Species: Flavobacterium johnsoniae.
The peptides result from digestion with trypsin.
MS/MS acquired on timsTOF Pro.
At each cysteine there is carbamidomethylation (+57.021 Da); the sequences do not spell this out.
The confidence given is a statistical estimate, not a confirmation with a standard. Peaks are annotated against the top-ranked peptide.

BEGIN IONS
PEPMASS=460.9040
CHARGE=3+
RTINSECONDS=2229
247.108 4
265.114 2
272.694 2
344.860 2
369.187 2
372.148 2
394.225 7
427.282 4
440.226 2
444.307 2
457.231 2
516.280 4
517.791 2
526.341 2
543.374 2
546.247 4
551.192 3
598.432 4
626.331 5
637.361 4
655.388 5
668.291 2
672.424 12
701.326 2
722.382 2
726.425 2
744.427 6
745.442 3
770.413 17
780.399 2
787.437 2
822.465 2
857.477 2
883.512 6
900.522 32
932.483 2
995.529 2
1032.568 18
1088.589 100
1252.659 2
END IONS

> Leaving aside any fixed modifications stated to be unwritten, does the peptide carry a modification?
No, there is none to report.

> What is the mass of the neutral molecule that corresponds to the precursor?
1379.690 Da, calculated as (m/z − 1.00728) × 3.

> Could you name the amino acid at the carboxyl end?
Arginine, i.e. R.

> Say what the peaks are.
444.307 = y3 +LRR, 543.374 = y4 +V, 672.424 = y5 +E, 787.437 = y6 +D, 394.225 = y6 2+, 900.522 = y7 +I, 516.280 = y8 2+ +M, 1088.589 = y9 +G, 626.331 = y10 2+ +Y, 427.282 = y3-NH3, 526.341 = y4-NH3, 655.388 = y5-NH3, 770.413 = y6-NH3, 883.512 = y7-NH3, 265.114 = a2, 457.231 = int(IDEV)

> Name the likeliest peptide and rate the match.
EYGMIDEVLRR (confidence 99%)

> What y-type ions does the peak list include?
y3, y4, y5, y6, y7, y8, y9 and y10.

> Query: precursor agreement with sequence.
The m/z calculates to 460.9029, so the error is +2.5 ppm.

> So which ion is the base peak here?
The peak at m/z 1088.589 belongs to y9, i.e. the last 9 residues (GMIDEVLRR), charge 1+.